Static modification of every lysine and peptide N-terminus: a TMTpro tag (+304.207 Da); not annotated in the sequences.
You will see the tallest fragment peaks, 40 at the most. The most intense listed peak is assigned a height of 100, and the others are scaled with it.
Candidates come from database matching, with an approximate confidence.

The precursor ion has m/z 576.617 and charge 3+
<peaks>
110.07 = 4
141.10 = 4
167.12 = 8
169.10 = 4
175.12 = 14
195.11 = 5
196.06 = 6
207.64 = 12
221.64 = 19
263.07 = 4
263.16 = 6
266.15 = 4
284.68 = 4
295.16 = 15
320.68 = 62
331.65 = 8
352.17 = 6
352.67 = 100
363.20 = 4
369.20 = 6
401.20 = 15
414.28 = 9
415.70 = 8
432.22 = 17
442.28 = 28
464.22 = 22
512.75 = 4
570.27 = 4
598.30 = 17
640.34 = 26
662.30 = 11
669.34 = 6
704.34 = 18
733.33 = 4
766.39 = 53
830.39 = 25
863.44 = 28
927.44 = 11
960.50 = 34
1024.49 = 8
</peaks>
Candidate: HM[+15.9949]DPPPAPM[+15.9949]QDR
Probability correct: 0.99
Chemical formula: C66[13C]7H115N19[15N]2O23S2
Explained intensity: 84%
Cleavages seen: 8 of 11
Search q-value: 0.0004
Protein's organism: Mus musculus
Order not shown by the fragments: P8-D11
Annotation: b3++ 352.67, y7-CH4SO+ 766.39, y9-CH4SO+ 960.50, b1+ 442.28, y8-CH4SO+ 863.44, b3-CH4SO+ 640.34, y7+ 830.39, y8++ 464.22, b1++ 221.64, b3+ 704.34, y5-CH4SO+ 598.30, y8-CH4SO++ 432.22, b2++ 295.16, b4++ 401.20, y1+ 175.12, y5+ 662.30, y8+ 927.44, a1+ 414.28, internal PP-CO 167.12, y9+ 1024.49, y5++ 331.65, y7++ 415.70, y6-CH4SO+ 669.34, internal PP 195.11, internal M[+15.9949]D 263.07, internal PPPA 363.20, y9++ 512.75, internal PPA 266.15, internal PA 169.10, internal PA-CO 141.10, y10++ 570.27, Imm-H 110.07, y6+ 733.33

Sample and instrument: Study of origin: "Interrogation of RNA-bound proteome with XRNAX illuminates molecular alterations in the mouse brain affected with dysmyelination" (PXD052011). The biological material was derived from Mus musculus. Cleaved with trypsin. Data were collected with HCD fragmentation on Q Exactive HF-X.